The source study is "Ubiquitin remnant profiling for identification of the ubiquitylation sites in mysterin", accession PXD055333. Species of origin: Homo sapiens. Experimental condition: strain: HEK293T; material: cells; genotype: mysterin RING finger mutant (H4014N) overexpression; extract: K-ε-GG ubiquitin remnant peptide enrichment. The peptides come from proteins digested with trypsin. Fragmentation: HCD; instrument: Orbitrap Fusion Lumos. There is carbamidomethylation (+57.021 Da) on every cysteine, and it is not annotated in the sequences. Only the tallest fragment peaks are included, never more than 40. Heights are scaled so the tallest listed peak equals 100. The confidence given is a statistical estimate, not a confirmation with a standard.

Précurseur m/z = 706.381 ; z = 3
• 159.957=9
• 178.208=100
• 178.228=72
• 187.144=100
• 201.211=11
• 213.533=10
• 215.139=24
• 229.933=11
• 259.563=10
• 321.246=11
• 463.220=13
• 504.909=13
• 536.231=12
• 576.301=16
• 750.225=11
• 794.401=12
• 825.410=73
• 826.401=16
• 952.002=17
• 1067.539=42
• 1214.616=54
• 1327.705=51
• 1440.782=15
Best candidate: TLSDIFLLFK(gg)SSDFITR, strong
Modifications: a diglycine remnant of ubiquitin on K10; Chemical formula: C98H153N23O29; Bonds covered: 6 of 16; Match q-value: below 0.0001; From protein: Translation initiation factor eIF2 assembly protein (CDC123, O75794); Organism: Homo sapiens; Order not fixed by the main ion series: T1-L2, S3-F6, S11-R17
Marked peaks:
187.144	a2
825.410	y7
1214.616	y9
1327.705	y10
1067.539	y8
215.139	b2
952.002	y15(2+)
1440.782	y11
463.220	int SDIF